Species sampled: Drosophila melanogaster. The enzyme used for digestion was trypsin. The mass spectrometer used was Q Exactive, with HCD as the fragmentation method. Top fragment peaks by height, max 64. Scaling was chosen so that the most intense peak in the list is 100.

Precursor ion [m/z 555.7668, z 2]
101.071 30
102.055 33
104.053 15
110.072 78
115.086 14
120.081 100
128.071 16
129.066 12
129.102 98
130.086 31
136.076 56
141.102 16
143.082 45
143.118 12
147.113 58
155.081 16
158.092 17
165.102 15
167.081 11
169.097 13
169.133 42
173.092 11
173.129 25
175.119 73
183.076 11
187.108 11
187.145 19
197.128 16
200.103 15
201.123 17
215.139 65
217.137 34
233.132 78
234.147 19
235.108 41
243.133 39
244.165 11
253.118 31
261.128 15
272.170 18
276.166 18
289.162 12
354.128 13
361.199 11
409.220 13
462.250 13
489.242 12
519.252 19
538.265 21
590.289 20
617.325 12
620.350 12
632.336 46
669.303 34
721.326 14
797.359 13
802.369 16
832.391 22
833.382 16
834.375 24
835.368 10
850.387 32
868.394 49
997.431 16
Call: LEAQMEYAR (0.99)
Mods: none; Theoretical neutral mass: 1109.5175 Da; Explained intensity: 29%; Bond coverage: 7 of 8; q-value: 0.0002; Neutral mass: 1109.519 Da
What each peak is: y1+ (175.12) | a2+ (215.14) | Imm-Y (136.08) | y7+ (868.39) | b2+ (243.13) | y5+ (669.30) | Imm-E (102.06) | y7-H2O+ (850.39) | Imm-Q (101.07) | y4+ (538.27) | y1-NH3+ (158.09) | y8+ (997.43) | Imm-M (104.05) | y6+ (797.36) | y3+ (409.22)